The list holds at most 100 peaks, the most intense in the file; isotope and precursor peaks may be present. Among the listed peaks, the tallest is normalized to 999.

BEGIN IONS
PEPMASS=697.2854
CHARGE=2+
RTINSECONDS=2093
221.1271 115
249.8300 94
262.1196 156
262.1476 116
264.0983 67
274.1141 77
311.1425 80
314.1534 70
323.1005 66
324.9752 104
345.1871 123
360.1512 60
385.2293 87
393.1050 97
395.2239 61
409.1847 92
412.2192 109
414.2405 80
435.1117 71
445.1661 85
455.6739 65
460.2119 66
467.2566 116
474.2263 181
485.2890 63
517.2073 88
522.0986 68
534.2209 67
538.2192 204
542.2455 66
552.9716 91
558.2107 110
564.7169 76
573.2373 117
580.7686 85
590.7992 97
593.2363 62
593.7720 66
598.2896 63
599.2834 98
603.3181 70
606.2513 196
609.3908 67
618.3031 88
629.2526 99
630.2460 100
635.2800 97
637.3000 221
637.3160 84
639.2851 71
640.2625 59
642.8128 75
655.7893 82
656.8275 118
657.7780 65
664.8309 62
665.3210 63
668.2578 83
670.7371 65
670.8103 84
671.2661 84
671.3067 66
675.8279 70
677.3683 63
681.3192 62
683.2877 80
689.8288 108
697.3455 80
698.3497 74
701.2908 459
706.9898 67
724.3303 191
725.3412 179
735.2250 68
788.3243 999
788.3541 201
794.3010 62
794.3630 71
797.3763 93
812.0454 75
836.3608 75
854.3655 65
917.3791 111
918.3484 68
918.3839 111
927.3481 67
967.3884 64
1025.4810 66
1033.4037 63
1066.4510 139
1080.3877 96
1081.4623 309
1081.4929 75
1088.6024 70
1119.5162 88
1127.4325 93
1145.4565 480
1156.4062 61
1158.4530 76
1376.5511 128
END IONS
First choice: TFNNESYEM(ox)SR (0.99)
Formula: C57H84N16O23S
Precursor mass error: -3.8 ppm
Explained intensity: 34%
Bonds covered: 7 of 10
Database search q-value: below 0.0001
Organism: Schizosaccharomyces pombe
Peaks accounted for: 262.15 = y2, 409.18 = y3, 538.22 = y4, 701.29 = y5, 788.32 = y6, 917.38 = y7, 1145.46 = y9, 573.24 = y9²⁺, 606.25 = b5, 345.19 = y3-CH4SO, 683.29 = y5-H2O, 724.33 = y6-CH4SO, 1127.43 = y9-H2O, 564.72 = y9-NH3²⁺, 967.39 = b8-H2O, 221.13 = a2, 445.17 = int(NNES), 918.38 = y7 13C

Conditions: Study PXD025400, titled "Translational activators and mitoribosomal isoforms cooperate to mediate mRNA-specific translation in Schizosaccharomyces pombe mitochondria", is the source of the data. Species of origin: Schizosaccharomyces pombe 927. Anti-cMyc immunoprecipitation from mitochondria (Mg2+), short SDS-PAGE migration, Coomassie staining, in-gel trypsin digestion; nanoElute C18 Aurora column 100 min gradient, timsTOF Pro PASEF DDA, m/z 100-1700. Recorded for this sample: material: mitochondria; extract: anti-cMyc immunoprecipitate. The digestion used trypsin. Acquired on timsTOF Pro.